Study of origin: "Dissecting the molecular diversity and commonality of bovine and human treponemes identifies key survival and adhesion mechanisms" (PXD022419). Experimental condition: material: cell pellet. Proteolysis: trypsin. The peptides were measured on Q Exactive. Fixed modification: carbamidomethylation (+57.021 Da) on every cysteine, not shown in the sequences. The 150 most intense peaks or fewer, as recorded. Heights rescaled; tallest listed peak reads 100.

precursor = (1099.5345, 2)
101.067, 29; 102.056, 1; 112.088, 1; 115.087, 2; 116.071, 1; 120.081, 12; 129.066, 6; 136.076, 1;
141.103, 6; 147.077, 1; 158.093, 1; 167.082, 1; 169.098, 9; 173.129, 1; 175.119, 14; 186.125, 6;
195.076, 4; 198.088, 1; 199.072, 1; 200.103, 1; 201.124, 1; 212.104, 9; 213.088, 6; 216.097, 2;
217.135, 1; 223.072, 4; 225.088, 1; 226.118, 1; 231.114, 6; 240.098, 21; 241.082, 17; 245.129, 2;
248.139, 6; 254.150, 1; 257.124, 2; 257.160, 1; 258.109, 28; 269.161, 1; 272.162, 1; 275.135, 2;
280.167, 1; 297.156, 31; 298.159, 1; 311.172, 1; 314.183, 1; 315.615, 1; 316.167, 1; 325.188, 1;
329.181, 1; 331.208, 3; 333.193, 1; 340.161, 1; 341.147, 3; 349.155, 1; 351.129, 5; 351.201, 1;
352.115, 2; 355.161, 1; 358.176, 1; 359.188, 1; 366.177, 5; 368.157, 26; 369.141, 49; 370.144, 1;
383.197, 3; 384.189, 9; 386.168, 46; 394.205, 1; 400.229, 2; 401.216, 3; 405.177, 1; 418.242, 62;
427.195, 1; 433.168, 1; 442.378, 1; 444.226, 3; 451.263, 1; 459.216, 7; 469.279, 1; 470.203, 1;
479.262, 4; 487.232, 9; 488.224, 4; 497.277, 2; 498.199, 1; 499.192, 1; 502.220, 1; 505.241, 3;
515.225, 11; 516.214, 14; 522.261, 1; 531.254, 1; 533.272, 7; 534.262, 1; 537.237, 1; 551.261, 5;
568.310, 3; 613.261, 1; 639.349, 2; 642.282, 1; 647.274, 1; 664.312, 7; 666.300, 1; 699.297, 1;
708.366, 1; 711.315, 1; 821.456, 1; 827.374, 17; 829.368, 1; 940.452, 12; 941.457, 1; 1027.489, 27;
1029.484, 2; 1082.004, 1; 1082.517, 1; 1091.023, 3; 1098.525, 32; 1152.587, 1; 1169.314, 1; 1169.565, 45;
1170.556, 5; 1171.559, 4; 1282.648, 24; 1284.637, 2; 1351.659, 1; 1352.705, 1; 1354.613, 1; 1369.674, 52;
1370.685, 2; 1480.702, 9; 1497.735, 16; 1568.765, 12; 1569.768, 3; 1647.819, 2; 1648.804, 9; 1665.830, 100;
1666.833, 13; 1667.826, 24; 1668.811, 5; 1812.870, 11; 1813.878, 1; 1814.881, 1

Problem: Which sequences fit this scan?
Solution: QEQFPAQSLAASLYMDSGVR [0.99]

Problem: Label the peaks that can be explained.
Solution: 102.056 [imm(E)], 112.088 [imm(R-NH3)], 120.081 [imm(F)], 136.076 [imm(Y)], 141.103 [int. PA-CO], 158.093 [y1-NH3], 169.098 [int. PA], 173.129 [int. SL-CO], 175.119 [y1], 198.088 [int. QS-H2O], 200.103 [int. AQ], 201.124 [int. SL], 216.097 [int. QS], 217.135 [int. FP-CO], 240.098 [b2-H2O], 241.082 [b2-NH3], 245.129 [int. FP], 254.150 [int. SLA-H2O], 257.160 [y2-NH3], 258.109 [b2], 272.162 [int. SLA], 297.156 [int. PAQ], 298.159 [int. PAQ M+1], 311.172 [int. QSL-H2O], 314.183 [y3-NH3], 316.167 [int. FPA], 329.181 [int. QSL], 331.208 [y3], 358.176 [a3], 368.157 [b3-H2O], 369.141 [b3-NH3], 370.144 [b3-NH3 M+1], 384.189 [int. PAQS], 386.168 [b3], 400.229 [y4-H2O], 401.216 [y4-NH3], 405.177 [int. EQF], 418.242 [y4], 444.226 [int. QFPA], 515.225 [b4-H2O], 516.214 [b4-NH3], 533.272 [y5], 568.310 [int. PAQSLA], 613.261 [b5-NH3], 647.274 [y6-NH3], 664.312 [y6], 827.374 [y7], 940.452 [y8], 941.457 [y8 M+1], 1027.489 [y9], 1091.023 [p-NH3++], 1169.565 [y11], 1282.648 [y12], 1351.659 [y13-H2O], 1369.674 [y13], 1370.685 [y13 M+1], 1480.702 [y14-NH3], 1497.735 [y14], 1568.765 [y15], 1569.768 [y15 M+1], 1647.819 [y16-H2O], 1648.804 [y16-NH3], 1665.830 [y16], 1666.833 [y16 M+1], 1667.826 [y16 M+2]

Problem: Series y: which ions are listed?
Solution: y1, y3, y4, y5, y6, y7, y8, y9, y11, y12, y13, y14, y15 and y16.

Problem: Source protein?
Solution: Tyrosine phenol-lyase (tpl, A0A0B7GY79, Treponema phagedenis), residues 364 to 383.